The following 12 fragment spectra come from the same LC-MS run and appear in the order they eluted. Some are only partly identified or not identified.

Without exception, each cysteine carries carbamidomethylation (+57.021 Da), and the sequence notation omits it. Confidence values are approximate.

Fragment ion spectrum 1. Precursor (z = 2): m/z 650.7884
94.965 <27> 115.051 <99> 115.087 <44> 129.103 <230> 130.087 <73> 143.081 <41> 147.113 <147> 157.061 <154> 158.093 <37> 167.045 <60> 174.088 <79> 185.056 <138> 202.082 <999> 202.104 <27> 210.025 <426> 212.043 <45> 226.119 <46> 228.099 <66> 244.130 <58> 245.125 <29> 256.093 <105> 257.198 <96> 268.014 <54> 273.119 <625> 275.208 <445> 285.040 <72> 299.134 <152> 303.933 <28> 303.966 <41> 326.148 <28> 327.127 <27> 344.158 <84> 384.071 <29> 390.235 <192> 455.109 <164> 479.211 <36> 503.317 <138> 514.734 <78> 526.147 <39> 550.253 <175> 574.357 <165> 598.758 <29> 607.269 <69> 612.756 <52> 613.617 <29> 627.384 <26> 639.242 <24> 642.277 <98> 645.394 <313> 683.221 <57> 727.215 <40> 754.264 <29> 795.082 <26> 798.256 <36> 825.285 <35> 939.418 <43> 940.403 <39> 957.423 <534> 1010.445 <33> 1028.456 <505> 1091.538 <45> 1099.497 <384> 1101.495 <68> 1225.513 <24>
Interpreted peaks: no assignments
First choice: none found
Observed mass: 1299.562 Da

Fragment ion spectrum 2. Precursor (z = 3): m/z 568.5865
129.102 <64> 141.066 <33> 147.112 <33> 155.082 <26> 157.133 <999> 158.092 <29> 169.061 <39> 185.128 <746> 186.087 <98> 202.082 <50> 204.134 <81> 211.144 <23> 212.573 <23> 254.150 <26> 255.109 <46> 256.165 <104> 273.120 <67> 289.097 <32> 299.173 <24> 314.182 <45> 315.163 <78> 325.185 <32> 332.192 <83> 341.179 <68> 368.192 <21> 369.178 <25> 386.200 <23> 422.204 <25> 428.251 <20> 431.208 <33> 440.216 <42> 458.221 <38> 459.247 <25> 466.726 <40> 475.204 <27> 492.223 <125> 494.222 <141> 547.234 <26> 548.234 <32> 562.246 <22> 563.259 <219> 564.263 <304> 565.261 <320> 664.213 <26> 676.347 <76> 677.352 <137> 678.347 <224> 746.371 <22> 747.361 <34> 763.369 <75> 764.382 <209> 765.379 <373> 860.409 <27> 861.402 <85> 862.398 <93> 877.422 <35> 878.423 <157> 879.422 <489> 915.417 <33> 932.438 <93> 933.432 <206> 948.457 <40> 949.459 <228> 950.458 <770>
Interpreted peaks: 147.112 y1; 678.347 y6; 765.379 y7; 879.422 y8; 440.216 y8 2+; 129.102 y1-H2O; 747.361 y7-H2O; 862.398 y8-NH3; 431.208 y8-H2O 2+
First choice: KEYDSDSNSSVMDVK [uncertain, 50%]; or anything else [uncertain, 50%]
Observed mass: 1702.738 Da

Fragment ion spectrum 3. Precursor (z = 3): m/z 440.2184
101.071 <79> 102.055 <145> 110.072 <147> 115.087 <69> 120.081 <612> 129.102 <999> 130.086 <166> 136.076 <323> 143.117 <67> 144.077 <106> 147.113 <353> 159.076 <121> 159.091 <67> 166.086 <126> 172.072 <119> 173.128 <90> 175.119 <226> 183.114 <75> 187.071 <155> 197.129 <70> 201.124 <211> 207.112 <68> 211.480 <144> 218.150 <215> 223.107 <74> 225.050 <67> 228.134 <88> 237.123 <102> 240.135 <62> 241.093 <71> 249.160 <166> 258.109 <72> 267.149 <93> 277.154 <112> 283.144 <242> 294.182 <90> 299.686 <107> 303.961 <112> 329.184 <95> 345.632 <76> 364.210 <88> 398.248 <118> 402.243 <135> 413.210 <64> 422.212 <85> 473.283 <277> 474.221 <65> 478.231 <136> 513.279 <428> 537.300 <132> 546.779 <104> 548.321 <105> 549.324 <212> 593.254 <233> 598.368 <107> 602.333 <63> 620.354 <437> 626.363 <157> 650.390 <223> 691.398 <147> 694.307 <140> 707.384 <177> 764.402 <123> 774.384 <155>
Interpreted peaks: no assignments
First choice: not identified
Observed mass: 1317.633 Da

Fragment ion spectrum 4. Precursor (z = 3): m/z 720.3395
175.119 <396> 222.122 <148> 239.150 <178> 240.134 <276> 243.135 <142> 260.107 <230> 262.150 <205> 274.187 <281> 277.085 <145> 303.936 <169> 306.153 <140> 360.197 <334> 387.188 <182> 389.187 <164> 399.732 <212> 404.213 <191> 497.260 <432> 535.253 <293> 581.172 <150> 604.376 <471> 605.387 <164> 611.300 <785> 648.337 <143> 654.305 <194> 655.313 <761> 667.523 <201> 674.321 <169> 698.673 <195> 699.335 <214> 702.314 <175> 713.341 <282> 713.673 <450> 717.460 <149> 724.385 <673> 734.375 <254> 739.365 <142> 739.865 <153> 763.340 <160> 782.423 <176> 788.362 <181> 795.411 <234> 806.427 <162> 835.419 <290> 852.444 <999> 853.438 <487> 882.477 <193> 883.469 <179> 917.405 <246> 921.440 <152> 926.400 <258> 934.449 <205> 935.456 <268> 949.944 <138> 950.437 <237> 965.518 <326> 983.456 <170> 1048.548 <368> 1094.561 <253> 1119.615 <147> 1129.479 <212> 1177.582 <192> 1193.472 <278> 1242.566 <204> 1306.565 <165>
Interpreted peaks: no assignments
First choice: unidentified
Observed mass: 2157.997 Da
Seems to contain ions of: KMEGDLNEM(+15.99)EIQLNHANR (3+, m/z 720.00): 175.119 y1; 360.197 y3; 389.187 b3; 497.260 y4; 611.300 y5; 674.321 b6; 724.385 y6; 788.362 b7; 852.444 y7; 917.405 b8; 1306.565 b11

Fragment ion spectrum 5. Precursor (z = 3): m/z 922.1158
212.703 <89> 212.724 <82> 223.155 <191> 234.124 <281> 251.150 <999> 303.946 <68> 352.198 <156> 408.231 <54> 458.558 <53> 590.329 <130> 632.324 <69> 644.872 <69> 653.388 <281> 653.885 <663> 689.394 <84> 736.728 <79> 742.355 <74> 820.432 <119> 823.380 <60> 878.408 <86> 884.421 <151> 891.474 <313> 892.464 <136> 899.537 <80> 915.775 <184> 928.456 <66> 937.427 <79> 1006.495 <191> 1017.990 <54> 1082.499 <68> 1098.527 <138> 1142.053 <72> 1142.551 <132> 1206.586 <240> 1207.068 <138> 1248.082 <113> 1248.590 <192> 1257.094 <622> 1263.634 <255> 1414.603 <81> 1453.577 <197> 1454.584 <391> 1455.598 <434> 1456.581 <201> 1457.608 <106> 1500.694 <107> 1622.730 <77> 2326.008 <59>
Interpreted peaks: no assignments
First choice: unknown
Observed mass: 2763.326 Da

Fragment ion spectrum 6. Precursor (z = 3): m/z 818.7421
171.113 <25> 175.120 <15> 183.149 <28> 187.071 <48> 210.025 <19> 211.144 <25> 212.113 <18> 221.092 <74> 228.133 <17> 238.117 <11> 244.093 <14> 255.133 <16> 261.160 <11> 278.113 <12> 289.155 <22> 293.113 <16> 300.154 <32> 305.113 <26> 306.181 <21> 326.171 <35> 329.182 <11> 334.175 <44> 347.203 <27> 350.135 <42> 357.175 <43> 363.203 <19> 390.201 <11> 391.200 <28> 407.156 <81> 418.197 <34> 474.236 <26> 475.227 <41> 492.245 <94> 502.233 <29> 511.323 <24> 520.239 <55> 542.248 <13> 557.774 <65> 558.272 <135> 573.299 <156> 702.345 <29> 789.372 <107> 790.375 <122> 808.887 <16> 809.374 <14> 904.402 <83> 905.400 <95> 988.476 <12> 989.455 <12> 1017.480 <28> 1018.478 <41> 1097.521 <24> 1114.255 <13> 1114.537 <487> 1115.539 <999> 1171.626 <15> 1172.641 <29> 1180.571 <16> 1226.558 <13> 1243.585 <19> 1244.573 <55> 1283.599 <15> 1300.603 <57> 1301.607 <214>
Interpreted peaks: no assignments
First choice: unknown
Observed mass: 2453.204 Da
Seems to contain ions of: YGIGEPLDSEPETAR (2+, m/z 817.39): 175.120 y1; 221.092 b2; 334.175 b3; 347.203 y3; 391.200 b4; 520.239 b5; 573.299 y5; 702.345 y6; 789.372 y7; 904.402 y8; 1017.480 y9; 1114.537 y10; 1243.585 y11; 1300.603 y12

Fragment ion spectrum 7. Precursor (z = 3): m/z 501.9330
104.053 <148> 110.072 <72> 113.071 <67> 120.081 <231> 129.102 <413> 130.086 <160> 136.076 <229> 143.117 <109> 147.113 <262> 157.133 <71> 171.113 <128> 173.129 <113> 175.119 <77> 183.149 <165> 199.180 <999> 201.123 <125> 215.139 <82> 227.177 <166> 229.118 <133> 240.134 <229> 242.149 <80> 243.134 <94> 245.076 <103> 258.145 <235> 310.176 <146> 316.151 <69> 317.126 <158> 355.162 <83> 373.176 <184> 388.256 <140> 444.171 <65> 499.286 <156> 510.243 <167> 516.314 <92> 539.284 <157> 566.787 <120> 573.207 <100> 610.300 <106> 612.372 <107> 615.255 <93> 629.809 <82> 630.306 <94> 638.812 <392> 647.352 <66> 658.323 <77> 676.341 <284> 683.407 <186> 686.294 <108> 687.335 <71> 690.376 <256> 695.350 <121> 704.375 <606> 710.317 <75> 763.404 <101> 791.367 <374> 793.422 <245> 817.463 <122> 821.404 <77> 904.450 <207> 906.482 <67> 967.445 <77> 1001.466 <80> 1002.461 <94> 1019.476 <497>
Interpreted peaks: no assignments
First choice: no confident match
Observed mass: 1502.777 Da
Seems to contain ions of: LLGSIDIDHTQYK (3+, m/z 501.60): 147.113 y1; 227.177 b2; 310.176 y2; 539.284 y4; 676.341 y5; 791.367 y6; 904.450 y7; 1019.476 y8

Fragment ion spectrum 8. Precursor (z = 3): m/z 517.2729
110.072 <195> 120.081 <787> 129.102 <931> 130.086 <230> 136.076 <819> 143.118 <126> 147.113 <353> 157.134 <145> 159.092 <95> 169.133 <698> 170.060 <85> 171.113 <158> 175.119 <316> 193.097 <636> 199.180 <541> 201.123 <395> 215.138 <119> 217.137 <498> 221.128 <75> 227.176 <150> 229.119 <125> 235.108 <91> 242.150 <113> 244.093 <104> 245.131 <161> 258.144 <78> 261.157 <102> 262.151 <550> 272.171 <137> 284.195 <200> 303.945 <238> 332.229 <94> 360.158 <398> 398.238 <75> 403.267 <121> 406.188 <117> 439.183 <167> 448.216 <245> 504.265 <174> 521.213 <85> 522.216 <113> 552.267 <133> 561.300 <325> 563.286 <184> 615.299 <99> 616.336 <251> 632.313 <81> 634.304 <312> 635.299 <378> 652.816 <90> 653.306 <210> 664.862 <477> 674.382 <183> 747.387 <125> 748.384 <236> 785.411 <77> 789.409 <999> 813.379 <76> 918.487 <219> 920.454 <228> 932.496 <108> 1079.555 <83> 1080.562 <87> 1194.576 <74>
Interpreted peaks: no assignments
First choice: unassigned
Observed mass: 1548.797 Da

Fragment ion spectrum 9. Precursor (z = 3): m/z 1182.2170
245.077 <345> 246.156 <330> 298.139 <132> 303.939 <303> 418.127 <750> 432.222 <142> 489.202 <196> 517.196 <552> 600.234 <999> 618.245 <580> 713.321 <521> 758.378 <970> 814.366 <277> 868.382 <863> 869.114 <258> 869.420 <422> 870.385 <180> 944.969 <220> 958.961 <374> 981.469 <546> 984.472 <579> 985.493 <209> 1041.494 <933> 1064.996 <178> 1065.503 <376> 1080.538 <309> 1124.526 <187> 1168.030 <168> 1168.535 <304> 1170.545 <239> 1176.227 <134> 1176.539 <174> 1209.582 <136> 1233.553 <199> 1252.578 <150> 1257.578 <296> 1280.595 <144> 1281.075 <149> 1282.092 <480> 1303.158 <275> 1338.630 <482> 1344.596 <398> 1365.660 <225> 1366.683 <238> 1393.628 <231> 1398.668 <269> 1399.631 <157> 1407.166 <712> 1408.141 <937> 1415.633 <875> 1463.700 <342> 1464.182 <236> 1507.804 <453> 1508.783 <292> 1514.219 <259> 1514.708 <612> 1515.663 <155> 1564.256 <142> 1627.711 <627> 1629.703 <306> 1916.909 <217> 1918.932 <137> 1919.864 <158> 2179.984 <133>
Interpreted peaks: no assignments
First choice: none found
Observed mass: 3543.629 Da

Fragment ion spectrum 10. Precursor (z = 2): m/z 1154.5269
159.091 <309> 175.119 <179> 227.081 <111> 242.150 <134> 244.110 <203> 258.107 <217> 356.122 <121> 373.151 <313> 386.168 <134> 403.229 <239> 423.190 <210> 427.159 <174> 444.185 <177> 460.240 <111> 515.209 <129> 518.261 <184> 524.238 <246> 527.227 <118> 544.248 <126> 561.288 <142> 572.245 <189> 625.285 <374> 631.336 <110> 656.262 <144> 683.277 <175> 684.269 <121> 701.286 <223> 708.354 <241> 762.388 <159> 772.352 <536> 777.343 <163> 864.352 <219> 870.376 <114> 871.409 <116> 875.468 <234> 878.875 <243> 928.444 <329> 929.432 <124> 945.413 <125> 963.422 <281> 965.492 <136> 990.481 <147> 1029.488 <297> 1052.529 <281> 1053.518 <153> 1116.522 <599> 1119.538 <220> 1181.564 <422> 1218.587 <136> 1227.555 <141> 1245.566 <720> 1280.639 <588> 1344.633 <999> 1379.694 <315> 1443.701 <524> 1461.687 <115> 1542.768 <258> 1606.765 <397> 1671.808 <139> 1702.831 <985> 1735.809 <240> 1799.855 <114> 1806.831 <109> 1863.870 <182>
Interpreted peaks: no assignments
First choice: no peptide assigned
Observed mass: 2307.039 Da
Seems to contain ions of: WGEAGAEYVVESTGVFTTM(+15.99)EK (2+, m/z 1154.02): 244.110 b2; 373.151 b3; 423.190 y3; 444.185 b4; 524.238 y4; 572.245 b6; 625.285 y5; 701.286 b7; 772.352 y6; 864.352 b8; 928.444 y8; 963.422 b9; 1029.488 y9; 1116.522 y10; 1245.566 y11; 1344.633 y12; 1443.701 y13; 1606.765 y14; 1735.809 y15; 1863.870 y17

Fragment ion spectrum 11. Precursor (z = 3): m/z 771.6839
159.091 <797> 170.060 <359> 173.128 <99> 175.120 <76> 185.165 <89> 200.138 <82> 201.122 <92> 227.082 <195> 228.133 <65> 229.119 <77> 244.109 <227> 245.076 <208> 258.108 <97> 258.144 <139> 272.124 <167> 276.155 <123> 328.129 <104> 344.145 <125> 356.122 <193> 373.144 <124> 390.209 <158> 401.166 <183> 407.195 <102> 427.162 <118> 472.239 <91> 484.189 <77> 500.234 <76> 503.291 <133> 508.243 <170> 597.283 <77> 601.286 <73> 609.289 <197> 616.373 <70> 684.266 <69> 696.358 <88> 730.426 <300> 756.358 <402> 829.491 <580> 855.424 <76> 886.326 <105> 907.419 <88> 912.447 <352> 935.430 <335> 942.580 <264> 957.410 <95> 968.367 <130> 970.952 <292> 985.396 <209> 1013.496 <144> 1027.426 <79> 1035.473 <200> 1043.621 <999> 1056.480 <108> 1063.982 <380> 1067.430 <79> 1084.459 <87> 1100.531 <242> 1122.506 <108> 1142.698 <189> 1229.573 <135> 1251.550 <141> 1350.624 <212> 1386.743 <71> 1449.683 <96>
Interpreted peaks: no assignments
First choice: none found
Observed mass: 2312.030 Da

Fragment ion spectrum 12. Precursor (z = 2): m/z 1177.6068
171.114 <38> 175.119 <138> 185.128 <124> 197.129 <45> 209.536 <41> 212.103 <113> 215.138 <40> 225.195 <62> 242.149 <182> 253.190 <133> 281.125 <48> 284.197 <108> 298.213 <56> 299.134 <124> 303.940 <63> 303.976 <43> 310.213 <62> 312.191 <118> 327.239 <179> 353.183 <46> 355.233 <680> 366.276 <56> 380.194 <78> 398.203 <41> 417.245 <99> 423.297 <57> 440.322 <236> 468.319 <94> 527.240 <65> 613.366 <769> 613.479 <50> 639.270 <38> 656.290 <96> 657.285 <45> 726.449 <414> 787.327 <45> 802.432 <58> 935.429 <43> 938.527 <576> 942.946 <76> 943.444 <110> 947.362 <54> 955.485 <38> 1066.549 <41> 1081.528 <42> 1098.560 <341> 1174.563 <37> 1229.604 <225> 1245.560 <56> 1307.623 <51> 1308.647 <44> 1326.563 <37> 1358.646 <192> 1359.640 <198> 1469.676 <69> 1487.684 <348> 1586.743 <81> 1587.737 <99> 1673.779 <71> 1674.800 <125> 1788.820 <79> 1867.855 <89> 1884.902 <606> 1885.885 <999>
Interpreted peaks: no assignments
First choice: no peptide assigned
Observed mass: 2353.199 Da
Seems to contain ions of: AILGLPNSVEEMCPDIPVLER (2+, m/z 1176.60): 175.119 y1; 185.128 b2; 298.213 b3; 355.233 b4; 417.245 y3; 468.319 b5; 613.366 y5; 726.449 y6; 938.527 y8; 1098.560 y9; 1229.604 y10; 1358.646 y11; 1487.684 y12; 1673.779 y14

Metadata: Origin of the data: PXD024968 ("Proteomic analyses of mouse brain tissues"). Sample: Mus musculus. Tissue proteins run briefly into an SDS-PAGE gel, single band excised, trypsin digested; label-free shotgun LC-MS/MS on a Q Exactive HF; Mascot search against mouse SwissProt. Enzymatic digestion was performed using trypsin. These are HCD spectra acquired on Q Exactive HF.